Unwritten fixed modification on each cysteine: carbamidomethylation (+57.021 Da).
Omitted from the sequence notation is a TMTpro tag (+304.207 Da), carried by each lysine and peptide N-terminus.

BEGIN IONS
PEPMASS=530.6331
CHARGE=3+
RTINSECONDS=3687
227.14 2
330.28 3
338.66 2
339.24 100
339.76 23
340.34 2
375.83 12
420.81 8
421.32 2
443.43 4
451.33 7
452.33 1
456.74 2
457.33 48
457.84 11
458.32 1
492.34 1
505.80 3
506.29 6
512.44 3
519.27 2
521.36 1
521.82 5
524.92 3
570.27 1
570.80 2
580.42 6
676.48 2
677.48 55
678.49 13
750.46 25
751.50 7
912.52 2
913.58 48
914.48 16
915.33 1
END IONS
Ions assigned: 451.33 (y1 +K) | 580.42 (y2 +E) | 677.48 (y3 +P) | 339.24 (y3++) | 420.81 (y4++ +Y) | 750.46 (b4) | 375.83 (b4++) | 913.58 (b5 +Y) | 457.33 (b5++) | 505.80 (b6++ +P) | 524.92 (parent-H2O+++) | 452.33 (y1 13C) | 678.49 (y3 13C) | 751.50 (b4 13C) | 914.48 (b5 13C)
Hits:
1. LTCAYPEK [secure]
PTMs: only the fixed ones | Molecular formula: C59[13C]14H118N12[15N]4O20S | Calculated monoisotopic mass: 1588.8780 Da | Error: -0.3 ppm | Share of listed intensity explained: 82% | Bonds covered: 4 of 7 | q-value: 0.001 | Source protein: Trophoblast glycoprotein (TPBG, Q13641) | Position in protein: 321-328 | Organism: Homo sapiens

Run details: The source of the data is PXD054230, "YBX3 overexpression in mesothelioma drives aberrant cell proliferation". The sample material stems from Homo sapiens. The study examines changes in RNA-binding proteins in malignant pleural mesothelioma using orthogonal organic phase separation (OOPS). Interfaces (RNA-bound proteins) and inputs (total proteome) of three patient-derived mesothelioma cell lines and healthy primary control cells grown under standard conditions were TMT-multiplexed and analysed, with each deposited result covering all cell lines. Recorded for this sample: material: cultured cells; extract: OOPS interface (RNA-bound proteins); mixed conditions: mesothelioma patient-derived cell lines 7T, 8T, 13T and healthy primary control cells. The peptides come from proteins digested with trypsin. Which instrument and fragmentation? Orbitrap Fusion Lumos and CID. Fragment tolerance: 0.5 m/z.